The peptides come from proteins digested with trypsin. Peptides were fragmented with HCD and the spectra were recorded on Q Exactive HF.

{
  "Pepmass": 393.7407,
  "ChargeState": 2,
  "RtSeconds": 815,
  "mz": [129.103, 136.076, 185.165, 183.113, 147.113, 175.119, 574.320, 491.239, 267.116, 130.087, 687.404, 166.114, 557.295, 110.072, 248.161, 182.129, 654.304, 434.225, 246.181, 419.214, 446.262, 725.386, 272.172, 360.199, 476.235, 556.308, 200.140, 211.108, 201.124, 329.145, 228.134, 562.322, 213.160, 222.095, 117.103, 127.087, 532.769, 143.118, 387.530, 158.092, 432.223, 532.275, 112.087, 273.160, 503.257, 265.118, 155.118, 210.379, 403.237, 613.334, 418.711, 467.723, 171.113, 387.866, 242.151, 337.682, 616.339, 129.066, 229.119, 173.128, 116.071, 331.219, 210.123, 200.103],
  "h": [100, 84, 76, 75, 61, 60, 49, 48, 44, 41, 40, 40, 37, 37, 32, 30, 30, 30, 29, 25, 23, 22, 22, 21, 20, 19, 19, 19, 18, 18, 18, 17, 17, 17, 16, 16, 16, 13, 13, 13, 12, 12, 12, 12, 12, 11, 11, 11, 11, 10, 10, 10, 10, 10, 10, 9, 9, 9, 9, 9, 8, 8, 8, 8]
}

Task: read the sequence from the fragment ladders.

Since the precursor at m/z 393.7407 has charge 2+, its neutral mass is 785.467 Da.

Starting from water plus a proton (19.018), the y series reads from the C-terminus:
y1 147.113: +128.095 = K
y2 246.181: +99.068 = V
y4 446.262: +200.081 = a gap that may be A + E, or C + P (this step gives no order)
y5 574.320: +128.058 = Q
y6 687.404: +113.084 = L/I
Intact peptide (MH+) less the final y ion: 99.07 = V

That gives VLQ<200.081>VK; these steps do not settle the rest. Mass does not tell L from I, so L stands for either.

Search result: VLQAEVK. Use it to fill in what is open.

200.081 Da is AE, whose residues add up to 200.080.
The peptide's calculated mass is 785.465 Da.

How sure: 0.99
Fragment annotation:
129.103	y1-18
130.087	y1-17
147.113	y1
185.165	a2
213.160	b2
246.181	y2
329.145	internal-QAE
446.262	y4
556.308	y5-18
557.295	y5-17
574.320	y5
687.404	y6